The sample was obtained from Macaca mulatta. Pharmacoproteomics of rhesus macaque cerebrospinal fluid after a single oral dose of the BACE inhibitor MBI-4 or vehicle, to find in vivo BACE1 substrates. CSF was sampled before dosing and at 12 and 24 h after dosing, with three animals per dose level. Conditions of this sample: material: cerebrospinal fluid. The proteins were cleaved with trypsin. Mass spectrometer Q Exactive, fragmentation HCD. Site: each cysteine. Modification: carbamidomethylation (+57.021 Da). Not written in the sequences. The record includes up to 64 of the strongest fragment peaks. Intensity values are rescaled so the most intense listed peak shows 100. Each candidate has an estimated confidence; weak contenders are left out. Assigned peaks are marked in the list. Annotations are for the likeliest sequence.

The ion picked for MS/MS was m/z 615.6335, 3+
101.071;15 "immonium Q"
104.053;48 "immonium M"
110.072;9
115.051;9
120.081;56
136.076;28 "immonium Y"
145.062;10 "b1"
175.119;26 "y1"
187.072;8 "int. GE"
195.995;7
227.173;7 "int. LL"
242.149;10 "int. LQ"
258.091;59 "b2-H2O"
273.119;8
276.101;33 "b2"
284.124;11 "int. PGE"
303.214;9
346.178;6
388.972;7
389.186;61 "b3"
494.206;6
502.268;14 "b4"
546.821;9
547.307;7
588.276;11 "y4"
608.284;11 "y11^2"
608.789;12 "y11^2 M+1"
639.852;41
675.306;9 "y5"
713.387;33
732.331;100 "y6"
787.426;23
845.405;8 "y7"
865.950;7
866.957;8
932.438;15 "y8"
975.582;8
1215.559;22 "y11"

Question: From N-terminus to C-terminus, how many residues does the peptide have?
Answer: It has 16 residues.

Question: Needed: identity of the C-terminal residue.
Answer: Arginine, R.

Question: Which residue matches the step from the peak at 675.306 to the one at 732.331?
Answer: For a gap of 57.025, the match is glycine (G), with residue mass 57.021.

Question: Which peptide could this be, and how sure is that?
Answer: [+43.0058]-TMLLQPGESLGSYSYR (good)

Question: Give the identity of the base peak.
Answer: The m/z 732.331 peak is y6, meaning the last 6 residues (GSYSYR), charge 1+.

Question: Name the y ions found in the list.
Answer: y1, y4, y5, y6, y7, y8 and y11.